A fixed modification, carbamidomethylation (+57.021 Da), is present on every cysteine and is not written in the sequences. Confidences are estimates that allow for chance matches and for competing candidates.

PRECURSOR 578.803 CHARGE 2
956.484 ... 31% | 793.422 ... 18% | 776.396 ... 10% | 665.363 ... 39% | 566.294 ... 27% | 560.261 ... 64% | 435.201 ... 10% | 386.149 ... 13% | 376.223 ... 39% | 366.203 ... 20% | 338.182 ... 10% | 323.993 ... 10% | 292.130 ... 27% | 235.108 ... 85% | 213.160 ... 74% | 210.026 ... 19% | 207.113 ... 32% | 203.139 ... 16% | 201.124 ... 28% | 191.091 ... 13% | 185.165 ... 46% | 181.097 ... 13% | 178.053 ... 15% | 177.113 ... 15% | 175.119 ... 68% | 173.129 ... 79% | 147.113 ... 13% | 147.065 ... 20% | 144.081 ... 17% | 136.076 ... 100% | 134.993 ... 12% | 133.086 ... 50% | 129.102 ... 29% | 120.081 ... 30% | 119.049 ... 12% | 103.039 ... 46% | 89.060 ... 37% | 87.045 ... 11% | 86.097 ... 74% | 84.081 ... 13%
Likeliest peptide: SIYQVYLDR [0.99]
Formula: C53H81N13O16
Monoisotopic mass: 1155.5924 Da
Cleavages seen: 5 of 8
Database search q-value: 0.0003
Precursor neutral mass: 1155.591 Da
Residues the ladder does not order: S1-I2, Y6-D8
Ion assignments: y_1 175.119; y_4 566.294; y_5 665.363; y_6 793.422; y_7 956.484; b_2 201.124; y_6-NH3 776.396; a_2 173.129; int(VYL) 376.223; imm(L/I) 86.097; imm(Y) 136.076

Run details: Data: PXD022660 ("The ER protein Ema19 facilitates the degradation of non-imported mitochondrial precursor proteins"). Species in the dataset: Chlamydomonas reinhardtii and Saccharomyces cerevisiae. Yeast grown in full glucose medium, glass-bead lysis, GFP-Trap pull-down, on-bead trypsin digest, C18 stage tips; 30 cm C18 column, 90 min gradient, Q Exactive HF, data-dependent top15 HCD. Recorded for this sample: material: cell lysate; medium: full medium with 2% glucose; extract: GFP-Trap co-immunoprecipitation, on-bead tryptic digest. Protease used: trypsin. The mass spectrometer used for acquisition was Q Exactive HF. Multiply charged fragments may be listed at their singly charged m/z, since the data were charge-deconvoluted.